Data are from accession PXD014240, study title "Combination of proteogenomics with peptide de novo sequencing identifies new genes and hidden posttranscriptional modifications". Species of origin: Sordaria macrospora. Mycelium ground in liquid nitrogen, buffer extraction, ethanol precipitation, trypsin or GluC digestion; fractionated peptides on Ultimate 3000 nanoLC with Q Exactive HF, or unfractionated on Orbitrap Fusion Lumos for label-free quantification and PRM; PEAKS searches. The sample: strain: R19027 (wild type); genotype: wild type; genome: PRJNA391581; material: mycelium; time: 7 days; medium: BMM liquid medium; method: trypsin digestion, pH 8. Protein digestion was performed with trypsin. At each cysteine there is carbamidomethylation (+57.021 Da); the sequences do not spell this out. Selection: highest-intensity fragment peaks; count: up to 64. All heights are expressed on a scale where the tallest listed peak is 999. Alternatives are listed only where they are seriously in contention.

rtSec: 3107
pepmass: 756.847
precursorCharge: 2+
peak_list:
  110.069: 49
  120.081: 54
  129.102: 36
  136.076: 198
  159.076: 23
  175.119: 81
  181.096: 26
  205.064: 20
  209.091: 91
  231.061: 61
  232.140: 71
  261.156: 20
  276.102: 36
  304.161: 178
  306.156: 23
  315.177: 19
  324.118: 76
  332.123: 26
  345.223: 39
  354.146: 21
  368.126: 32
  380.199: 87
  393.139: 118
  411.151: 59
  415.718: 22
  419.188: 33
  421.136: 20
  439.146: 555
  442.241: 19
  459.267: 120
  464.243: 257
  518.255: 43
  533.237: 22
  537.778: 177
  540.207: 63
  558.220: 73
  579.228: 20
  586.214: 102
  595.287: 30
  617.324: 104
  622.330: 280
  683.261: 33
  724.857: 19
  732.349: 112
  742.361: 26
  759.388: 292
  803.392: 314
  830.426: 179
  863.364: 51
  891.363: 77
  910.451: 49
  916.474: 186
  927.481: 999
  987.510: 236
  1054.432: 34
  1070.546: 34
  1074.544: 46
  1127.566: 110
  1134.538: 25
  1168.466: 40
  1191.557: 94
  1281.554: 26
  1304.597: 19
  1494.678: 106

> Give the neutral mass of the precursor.
First m/z − 1.00728, then × 2: 1511.679 Da.

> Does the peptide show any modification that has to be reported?
Yes. To report: cyclisation to pyroglutamate on the N-terminus.

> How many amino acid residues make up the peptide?
13 residues long.

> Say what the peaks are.
y1 = 175.119, y2 = 232.140, y3 = 345.223, y4 = 459.267, y5 = 622.330, y6 = 759.388, y6 2+ = 380.199, y7 = 830.426, y7 2+ = 415.718, y8 = 927.481, y8 2+ = 464.243, y9 = 1074.544, y9 2+ = 537.778, y10 2+ = 595.287, y11 = 1304.597, b2 = 209.091, b3 = 324.118, b4 = 439.146, b5 = 586.214, b6 = 683.261, b8 = 891.363, b9 = 1054.432, b10 = 1168.466, b11 = 1281.554, y4-NH3 = 442.241, y6-NH3 = 742.361, y8-NH3 = 910.451, b4-H2O = 421.136, a2 = 181.096, a4 = 411.151, a5 = 558.220, a8 = 863.364, internal DD = 231.061, internal PAH = 306.156, imm H = 110.069, imm F = 120.081, imm Y = 136.076

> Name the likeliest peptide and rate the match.
- [Gln->pyro-Glu]-QPDDFPAHYNLGR, probability 0.99